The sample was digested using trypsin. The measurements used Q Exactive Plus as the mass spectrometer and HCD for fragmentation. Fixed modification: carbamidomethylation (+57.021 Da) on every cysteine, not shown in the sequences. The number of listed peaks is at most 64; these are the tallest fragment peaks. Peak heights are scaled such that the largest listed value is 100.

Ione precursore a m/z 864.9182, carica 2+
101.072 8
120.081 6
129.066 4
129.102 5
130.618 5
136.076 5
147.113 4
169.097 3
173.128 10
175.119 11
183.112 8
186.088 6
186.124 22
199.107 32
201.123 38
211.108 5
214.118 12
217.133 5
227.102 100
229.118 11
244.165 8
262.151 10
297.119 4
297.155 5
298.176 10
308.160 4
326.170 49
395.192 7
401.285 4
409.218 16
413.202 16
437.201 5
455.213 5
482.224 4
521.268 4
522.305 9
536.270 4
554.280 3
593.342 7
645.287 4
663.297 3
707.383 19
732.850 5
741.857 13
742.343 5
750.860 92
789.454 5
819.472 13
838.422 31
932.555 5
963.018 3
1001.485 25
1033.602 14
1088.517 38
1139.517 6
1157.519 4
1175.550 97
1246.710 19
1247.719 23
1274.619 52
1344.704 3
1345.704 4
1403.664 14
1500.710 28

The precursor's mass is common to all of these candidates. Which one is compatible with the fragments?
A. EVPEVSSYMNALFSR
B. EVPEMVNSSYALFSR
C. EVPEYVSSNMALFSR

Answer: A, EVPEVSSYMNALFSR.

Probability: 99%
Fragment assignments:
  227.10 internal PE
  1175.55 y(10)
  750.86 y(13)^2+
  1274.62 y(11)
  326.17 b(3)
  201.12 a(2)
  1088.52 y(9)
  199.11 internal PE-CO
  838.42 y(7)
  1500.71 y(13)
  1001.49 y(8)
  707.38 y(6)
  409.22 y(3)
  413.20 internal PEVS
  1403.66 y(12)
  741.86 y(13)-H2O^2+
  175.12 y(1)
  229.12 b(2)
  298.18 a(3)
  262.15 y(2)
  522.31 y(4)
  593.34 y(5)
  120.08 imm. F
  186.09 internal NA
  455.21 b(4)
  136.08 imm. Y
  437.20 b(4)-H2O
  742.34 y(13)-NH3^2+
  211.11 b(2)-H2O
  308.16 b(3)-H2O
  536.27 b(5)-H2O
  663.30 internal PEVSSY
  554.28 b(5)